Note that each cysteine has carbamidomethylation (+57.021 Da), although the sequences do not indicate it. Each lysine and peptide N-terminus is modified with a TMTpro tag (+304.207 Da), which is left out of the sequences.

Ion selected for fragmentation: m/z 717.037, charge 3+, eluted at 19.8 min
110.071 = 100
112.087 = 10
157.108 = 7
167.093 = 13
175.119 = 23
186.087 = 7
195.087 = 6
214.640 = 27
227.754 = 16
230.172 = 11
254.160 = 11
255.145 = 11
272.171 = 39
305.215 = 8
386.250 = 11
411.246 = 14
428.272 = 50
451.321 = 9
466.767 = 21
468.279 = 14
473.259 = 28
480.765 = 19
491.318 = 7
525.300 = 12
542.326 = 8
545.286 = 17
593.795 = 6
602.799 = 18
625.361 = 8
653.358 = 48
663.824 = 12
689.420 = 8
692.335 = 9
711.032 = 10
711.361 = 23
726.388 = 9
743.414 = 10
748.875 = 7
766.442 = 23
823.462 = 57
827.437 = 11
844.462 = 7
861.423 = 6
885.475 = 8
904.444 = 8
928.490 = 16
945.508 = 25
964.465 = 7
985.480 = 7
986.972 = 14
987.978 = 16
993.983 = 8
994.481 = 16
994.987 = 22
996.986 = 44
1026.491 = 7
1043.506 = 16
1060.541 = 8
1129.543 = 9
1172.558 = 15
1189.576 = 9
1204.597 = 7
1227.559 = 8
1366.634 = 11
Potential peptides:
1. YGQLGHEDTTSLDRPR (prob. 99%)
Intensity explained: 75%
Cleavages seen: 13 of 15
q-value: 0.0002
Protein: RCC1 domain-containing protein 1 (RCCD1, A6NED2)
Position in protein: 329-344
Residues whose order the peaks leave open: S11-D13
Fragment assignments:
110.071,H immonium
112.087,R-NH3 immonium
157.108,y1-H2O
167.093,int(GH-CO)
175.119,y1
186.087,int(GQ)
195.087,int(GH)
214.640,y3^2
254.160,y2-H2O
255.145,y2-NH3
272.171,y2
305.215,whole tag
411.246,y3-NH3
428.272,y3
468.279,b1
473.259,y8^2
480.765,b6^2
525.300,b2
545.286,b7^2
593.795,b8-H2O^2
602.799,b8^2
625.361,a3
653.358,b3
663.824,y11^2
692.335,y12^2
711.032,precursor-H2O^3
711.361,precursor-NH3^3
726.388,y6-NH3
743.414,y6
748.875,y13^2
766.442,b4
823.462,b5
827.437,y7-NH3
844.462,y7
861.423,b13^2
928.490,y8-NH3
945.508,y8
1043.506,y9-NH3
1060.541,y9
1172.558,y10-NH3
1189.576,y10
1204.597,b8
1366.634,y12-NH3

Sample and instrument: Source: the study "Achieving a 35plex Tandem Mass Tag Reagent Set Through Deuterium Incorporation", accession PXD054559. Sampled organism(s): Homo sapiens. Conditions of this sample: material: cells. Enzyme used for proteolysis: trypsin. Precursor fragmentation: HCD.